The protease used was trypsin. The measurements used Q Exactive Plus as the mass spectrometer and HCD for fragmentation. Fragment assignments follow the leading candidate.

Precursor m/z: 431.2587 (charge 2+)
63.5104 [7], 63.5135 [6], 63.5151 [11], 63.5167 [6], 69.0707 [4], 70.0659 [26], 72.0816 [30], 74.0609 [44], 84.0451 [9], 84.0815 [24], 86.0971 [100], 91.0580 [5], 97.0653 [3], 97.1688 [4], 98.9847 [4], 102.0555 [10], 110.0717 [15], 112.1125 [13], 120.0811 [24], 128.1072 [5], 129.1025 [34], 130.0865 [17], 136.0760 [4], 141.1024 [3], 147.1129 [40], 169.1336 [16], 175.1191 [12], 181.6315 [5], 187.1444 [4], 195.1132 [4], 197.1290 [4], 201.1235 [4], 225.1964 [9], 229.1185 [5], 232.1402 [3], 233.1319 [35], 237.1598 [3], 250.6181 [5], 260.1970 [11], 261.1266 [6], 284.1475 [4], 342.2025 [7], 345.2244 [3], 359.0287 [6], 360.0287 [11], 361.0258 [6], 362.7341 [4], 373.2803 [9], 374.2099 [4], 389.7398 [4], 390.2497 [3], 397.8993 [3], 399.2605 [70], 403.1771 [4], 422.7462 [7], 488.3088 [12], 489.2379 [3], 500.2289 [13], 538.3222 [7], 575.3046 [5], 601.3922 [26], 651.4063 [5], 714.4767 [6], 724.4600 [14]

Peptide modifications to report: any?
Yes, the peptide carries oxidation on M1.

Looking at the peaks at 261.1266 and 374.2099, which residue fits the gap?
The spacing comes out at 113.0833. That corresponds to leucine or isoleucine (L/I), residue mass 113.0841.

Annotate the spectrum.
- 147.1129: y1 +K
- 260.1970: y2 +L
- 373.2803: y3 +L
- 488.3088: y4 +D
- 601.3922: y5 +L
- 714.4767: y6 +L
- 261.1266: b2 +M[Oxidation]L
- 374.2099: b3 +L
- 489.2379: b4 +D
- 129.1025: y1-18
- 130.0865: y1-17
- 197.1290: b2-64
- 538.3222: b5-64
- 651.4063: b6-64
- 233.1319: a2
- 399.2605: precursor-64^2
- 422.7462: precursor-17^2
- 342.2025: LLD internal
- 84.0815: imm K-17
- 86.0971: imm L/I

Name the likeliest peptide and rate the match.
1. M[Oxidation]LLDLLK: almost certain

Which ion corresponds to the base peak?
What appears at m/z 86.0971 is imm L/I, namely the immonium ion of leucine or isoleucine.

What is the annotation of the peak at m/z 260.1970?
You are looking at y2 at m/z 260.1970, which corresponds to the last 2 residues (LK), charge 1+.

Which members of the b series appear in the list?
b2, b3 and b4.